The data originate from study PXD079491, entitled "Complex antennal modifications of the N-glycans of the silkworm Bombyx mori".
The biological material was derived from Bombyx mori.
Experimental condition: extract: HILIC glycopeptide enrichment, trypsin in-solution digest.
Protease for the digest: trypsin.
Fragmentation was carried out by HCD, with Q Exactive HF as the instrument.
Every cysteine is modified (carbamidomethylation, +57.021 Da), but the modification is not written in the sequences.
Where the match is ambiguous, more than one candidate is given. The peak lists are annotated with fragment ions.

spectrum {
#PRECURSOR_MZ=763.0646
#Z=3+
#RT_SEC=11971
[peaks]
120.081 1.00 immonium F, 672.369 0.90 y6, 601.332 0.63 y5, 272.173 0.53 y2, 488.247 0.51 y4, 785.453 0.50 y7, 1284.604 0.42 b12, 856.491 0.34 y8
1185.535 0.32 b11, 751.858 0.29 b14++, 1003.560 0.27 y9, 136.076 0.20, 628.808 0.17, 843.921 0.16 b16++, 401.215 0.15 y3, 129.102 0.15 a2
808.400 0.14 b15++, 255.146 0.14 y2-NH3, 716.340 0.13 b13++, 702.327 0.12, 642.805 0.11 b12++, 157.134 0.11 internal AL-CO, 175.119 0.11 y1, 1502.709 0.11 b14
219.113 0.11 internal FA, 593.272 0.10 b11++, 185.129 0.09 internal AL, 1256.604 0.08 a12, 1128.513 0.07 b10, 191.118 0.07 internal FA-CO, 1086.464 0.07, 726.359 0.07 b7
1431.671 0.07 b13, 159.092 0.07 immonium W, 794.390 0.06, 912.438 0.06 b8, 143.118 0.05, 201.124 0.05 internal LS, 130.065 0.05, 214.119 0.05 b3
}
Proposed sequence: VGGVEFHWTDGVFALALSEPR
Estimated probability: 0.99
Elemental formula: C106H155N27O30; Theoretical neutral mass: 2286.1433 Da; Matched intensity: 92%; Bond coverage: 14 of 20; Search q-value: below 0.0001; Precursor neutral mass: 2286.172 Da